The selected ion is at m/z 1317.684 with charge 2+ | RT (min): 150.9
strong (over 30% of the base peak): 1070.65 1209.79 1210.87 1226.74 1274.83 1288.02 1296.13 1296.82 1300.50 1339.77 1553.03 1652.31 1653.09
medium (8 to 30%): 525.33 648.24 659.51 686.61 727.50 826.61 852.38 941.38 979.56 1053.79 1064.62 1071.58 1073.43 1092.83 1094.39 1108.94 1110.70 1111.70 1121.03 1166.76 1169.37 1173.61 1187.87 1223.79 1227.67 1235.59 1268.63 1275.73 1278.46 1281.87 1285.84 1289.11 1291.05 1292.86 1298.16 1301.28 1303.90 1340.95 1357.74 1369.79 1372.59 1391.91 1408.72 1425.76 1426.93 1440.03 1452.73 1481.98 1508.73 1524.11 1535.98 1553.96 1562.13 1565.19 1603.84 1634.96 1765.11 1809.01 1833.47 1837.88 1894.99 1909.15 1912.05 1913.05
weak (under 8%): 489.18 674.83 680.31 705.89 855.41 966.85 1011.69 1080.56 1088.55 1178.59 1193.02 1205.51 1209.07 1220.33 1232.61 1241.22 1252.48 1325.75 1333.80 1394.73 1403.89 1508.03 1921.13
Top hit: TYELTDFIVNVLGVEDVGATLHTK
Match confidence: 99%
Competing matches: -
Theoretical neutral mass: 2633.3588 Da
Cleavages seen: 8 of 23
From protein: Lactate utilization protein A (lutA, O07020)
Residues: 107-130
Measured neutral mass: 2633.353 Da
Stretches of unproven order: T1-D6, I8-V9, N10-V11, G13-V14, E15-D16, G18-K24
Ions assigned: y7 at 727.50, y8 at 826.61, b9-H2O at 1064.62, y10 at 1070.65, y10 13C at 1071.58, b10-H2O at 1178.59, y12 at 1226.74, y12 13C at 1227.67, y13 at 1339.77, y13 13C at 1340.95, b12-NH3 at 1391.91, b12 at 1408.72, y15 at 1553.03, y15 13C at 1553.96, y16-NH3 at 1634.96, y17 at 1765.11, b16 at 1809.01, y18 at 1912.05, y18 13C at 1913.05

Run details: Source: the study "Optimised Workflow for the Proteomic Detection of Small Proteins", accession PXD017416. The material is from Bacillus subtilis subsp. subtilis str. 168. Sample conditions: strain: 168 trp+; material: cells; extract: Lys-C digest; method: LTQ Orbitrap Elite, CID. Fragmentation by CID. MS2 resolution: low (0.5 m/z tolerance).